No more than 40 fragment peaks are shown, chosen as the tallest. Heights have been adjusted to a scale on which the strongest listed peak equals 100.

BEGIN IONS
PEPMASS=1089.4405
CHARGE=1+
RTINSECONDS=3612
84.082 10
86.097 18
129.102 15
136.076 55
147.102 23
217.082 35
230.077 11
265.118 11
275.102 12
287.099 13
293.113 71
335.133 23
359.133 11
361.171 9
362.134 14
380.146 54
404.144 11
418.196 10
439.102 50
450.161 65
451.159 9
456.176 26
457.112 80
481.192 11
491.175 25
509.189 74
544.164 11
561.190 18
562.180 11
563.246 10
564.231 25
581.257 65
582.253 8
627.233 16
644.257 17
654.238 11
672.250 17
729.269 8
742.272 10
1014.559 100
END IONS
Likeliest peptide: SEYEYGNDL [99%]
Modified residues: none
Molecular formula: C47H64N10O20
Monoisotopic mass: 1088.4298 Da
Share of listed intensity explained: 53%
Bonds covered: 5 of 8
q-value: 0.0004
Species: Homo sapiens
Residues the ladder does not order: S1-E2, N7-L9
Matched peaks:
- 509.189: b_4
- 581.257: y_5
- 450.161: int. YGND
- 136.076: Y immonium
- 380.146: b_3
- 217.082: b_2
- 456.176: int. YEY
- 491.175: b_4-H2O
- 564.231: y_5-NH3
- 335.133: int. YGN
- 86.097: L/I immonium
- 672.250: b_5
- 644.257: a_5
- 287.099: int. GND
- 654.238: b_5-H2O
- 481.192: a_4
- 563.246: y_5-H2O
- 418.196: y_4
- 361.171: y_3
- 729.269: b_6

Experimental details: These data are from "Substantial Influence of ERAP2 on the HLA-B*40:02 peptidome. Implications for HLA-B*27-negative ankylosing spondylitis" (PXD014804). Organism: Homo sapiens. Sample conditions: strain: HMy2.C1R transfected with HLA-B*40:02; material: B lymphoblastoid cells; extract: HLA class I-bound peptides (W6/32 immunoaffinity, acid elution). No digest: the peptides were measured without adding a protease. MS2 spectra: HCD, acquired on Q Exactive.